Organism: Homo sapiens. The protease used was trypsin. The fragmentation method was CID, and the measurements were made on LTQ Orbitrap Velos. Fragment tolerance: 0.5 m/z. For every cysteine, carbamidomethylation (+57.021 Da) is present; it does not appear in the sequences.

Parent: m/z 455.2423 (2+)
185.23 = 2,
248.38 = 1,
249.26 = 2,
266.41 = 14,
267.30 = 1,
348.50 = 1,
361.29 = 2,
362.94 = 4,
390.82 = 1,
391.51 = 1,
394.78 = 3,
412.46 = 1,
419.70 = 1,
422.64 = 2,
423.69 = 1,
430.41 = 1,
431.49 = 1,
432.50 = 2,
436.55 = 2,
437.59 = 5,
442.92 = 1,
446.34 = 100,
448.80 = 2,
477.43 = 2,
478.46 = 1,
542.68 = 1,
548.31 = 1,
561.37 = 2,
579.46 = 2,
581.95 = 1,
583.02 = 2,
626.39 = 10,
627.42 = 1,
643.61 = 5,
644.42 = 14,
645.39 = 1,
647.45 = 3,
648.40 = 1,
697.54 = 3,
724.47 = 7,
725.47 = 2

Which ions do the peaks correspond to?
y2 +LK[Label:13C(6)] at 266.41; y5 +YVD at 643.61; b5 at 644.42; b5-H2O at 626.39; p-H2O(2+) at 446.34; b5-H2O 13C at 627.42; b5 13C at 645.39

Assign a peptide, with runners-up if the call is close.
EHYVDLK[Label:13C(6)] (fairly confident)

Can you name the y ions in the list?
y2 and y5.

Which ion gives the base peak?
m/z 446.34 is identified as p-H2O(2+), representing the whole peptide after loss of water.